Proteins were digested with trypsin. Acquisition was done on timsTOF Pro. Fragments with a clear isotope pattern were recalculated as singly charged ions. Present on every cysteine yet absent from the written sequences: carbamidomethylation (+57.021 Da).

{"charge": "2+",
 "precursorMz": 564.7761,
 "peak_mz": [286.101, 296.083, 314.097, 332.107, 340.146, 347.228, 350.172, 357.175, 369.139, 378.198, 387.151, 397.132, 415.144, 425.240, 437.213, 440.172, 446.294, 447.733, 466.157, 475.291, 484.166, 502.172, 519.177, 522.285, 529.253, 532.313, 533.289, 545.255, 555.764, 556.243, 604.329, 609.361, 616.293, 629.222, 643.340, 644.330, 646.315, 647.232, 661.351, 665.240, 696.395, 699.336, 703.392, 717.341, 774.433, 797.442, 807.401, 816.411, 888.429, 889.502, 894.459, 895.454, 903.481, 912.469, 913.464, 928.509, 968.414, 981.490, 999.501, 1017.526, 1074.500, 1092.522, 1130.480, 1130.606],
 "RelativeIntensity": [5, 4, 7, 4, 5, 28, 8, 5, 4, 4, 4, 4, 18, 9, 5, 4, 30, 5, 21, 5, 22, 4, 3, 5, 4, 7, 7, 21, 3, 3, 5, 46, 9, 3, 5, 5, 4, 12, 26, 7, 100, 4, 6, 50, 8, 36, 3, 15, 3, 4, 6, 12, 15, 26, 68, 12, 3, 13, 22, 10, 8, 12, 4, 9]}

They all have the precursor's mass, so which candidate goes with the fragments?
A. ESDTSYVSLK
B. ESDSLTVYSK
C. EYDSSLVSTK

A fits best.

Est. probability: 0.99
Annotated peaks:
b_3-H2O+ 314.10
b_3+ 332.11
y_3+ 347.23
internal SYV 350.17
b_4-H2O+ 415.14
y_4+ 446.29
y_8-H2O++ 447.73
b_5-H2O+ 502.17
precursor-H2O++ 555.76
y_5+ 609.36
b_6-H2O+ 665.24
y_6+ 696.40
y_7+ 797.44
y_8-H2O+ 894.46
y_8+ 912.47
y_9-H2O+ 981.49
y_9+ 999.50